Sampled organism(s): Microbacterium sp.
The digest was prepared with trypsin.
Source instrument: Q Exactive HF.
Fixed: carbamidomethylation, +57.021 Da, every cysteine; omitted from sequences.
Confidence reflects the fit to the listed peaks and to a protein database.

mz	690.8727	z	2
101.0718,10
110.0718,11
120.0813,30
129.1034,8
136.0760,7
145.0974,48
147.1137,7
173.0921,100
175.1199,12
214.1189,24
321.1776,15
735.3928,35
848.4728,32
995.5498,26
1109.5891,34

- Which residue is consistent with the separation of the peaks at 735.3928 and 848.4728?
  gap=113.0800; residue=leucine or isoleucine (L/I); residue mass=113.0841

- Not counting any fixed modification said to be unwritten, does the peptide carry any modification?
  Yes, deamidation on N8.

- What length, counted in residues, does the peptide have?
  Its length is 13 residues.

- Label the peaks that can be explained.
  - y1, 147.1137
- y3, 321.1776
- y7, 735.3928
- y8, 848.4728
- y9, 995.5498
- y10, 1109.5891
- b2, 173.0921
- y1-H2O, 129.1034
- a2, 145.0974
- internal-VN, 214.1189
- imm(F), 120.0813

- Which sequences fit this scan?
  TAVNFLTN(deam)VVSSK
Assignment confidence: fairly confident

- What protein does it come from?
  Large ribosomal subunit protein uL4 (rplD, A0A4Y4B138, Microbacterium maritypicum), residues 143 to 155.

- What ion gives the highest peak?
  The ion b2 gives the peak at m/z 173.0921; it corresponds to the first 2 residues (TA), charge 1+.

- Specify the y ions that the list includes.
  y1, y3, y7, y8, y9 and y10.

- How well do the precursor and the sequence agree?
  Calculated m/z 690.8721 implies an error of +0.9 ppm.